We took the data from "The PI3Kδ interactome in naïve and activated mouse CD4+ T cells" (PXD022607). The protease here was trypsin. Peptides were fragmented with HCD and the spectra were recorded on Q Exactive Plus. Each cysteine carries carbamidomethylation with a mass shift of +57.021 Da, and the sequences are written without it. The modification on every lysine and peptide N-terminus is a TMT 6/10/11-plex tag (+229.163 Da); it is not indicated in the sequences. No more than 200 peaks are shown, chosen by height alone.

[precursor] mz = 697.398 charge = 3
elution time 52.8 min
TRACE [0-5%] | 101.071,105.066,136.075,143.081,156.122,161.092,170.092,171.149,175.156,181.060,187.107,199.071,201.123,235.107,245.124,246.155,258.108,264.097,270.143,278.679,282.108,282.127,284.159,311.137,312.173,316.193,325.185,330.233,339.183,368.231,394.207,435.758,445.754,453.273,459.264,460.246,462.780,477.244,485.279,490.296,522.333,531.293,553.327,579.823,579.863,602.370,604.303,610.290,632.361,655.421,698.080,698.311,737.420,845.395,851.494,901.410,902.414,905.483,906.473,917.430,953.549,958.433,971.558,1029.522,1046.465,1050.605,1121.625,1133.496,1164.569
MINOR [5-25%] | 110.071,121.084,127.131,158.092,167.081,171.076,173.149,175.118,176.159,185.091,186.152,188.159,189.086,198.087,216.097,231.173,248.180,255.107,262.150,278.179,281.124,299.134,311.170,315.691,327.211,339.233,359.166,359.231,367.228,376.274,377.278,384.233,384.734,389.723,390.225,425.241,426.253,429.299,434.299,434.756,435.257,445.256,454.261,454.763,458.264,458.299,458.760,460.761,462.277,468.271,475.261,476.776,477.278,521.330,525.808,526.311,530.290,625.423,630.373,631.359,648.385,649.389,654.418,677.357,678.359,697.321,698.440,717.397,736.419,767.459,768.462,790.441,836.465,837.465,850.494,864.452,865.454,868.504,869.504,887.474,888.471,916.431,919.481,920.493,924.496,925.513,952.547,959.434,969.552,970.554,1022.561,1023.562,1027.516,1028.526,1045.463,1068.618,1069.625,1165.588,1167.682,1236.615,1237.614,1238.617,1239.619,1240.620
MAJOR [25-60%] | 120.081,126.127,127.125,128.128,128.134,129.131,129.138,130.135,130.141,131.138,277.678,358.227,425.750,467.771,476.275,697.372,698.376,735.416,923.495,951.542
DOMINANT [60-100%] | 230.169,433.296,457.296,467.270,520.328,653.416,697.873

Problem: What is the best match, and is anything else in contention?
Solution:
#1 QVPVNTTVVSTSQSGK | 99%

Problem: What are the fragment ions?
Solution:
  101.071 imm(Q)
  126.127 reporter ion
  127.125 reporter ion
  127.131 reporter ion
  128.128 reporter ion
  128.134 reporter ion
  129.131 reporter ion
  129.138 reporter ion
  130.135 reporter ion
  130.141 reporter ion
  131.138 reporter ion
  161.092 internal-ST-28
  171.076 internal-ST-18
  187.107 internal-VS
  189.086 internal-ST
  198.087 internal-NT-18
  201.123 internal-TV
  216.097 internal-NT
  230.169 cleaved tag
  231.173 cleaved tag isotope
  311.170 internal-PVN
  312.173 internal-PVN isotope
  315.691 y4-18(2+)
  316.193 y4-18(2+) isotope
  330.233 a1
  358.227 b1
  359.231 b1 isotope
  376.274 y1
  377.278 y1 isotope
  429.299 a2
  433.296 y2
  434.299 y2 isotope
  457.296 b2
  458.299 b2 isotope
  520.328 y3
  521.330 y3 isotope
  522.333 y3 2nd isotope
  625.423 a4
  630.373 y4-18
  631.359 y4-17
  632.361 y4-17 isotope
  648.385 y4
  649.389 y4 isotope
  653.416 b4
  654.418 b4 isotope
  655.421 b4 2nd isotope
  735.416 y5
  736.419 y5 isotope
  737.420 y5 2nd isotope
  767.459 b5
  768.462 b5 isotope
  836.465 y6
  837.465 y6 isotope
  850.494 b6-18
  851.494 b6-18 isotope
  868.504 b6
  869.504 b6 isotope
  905.483 y7-18
  906.473 y7-17
  923.495 y7
  924.496 y7 isotope
  951.542 b7-18
  952.547 b7-18 isotope
  953.549 b7-18 2nd isotope
  969.552 b7
  970.554 b7 isotope
  971.558 b7 2nd isotope
  1022.561 y8
  1023.562 y8 isotope
  1050.605 b8-18
  1068.618 b8
  1069.625 b8 isotope
  1121.625 y9
  1167.682 b9

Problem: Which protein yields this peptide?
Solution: Nuclear factor related to kappa-B-binding protein (Nfrkb, Q6PIJ4), residues 1161 to 1176.

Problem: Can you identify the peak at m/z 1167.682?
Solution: Peak m/z 1167.682 -> b9: the first 9 residues (QVPVNTTVV), charge 1+.

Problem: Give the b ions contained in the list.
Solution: b1, b2, b4, b5, b6, b7, b8 and b9.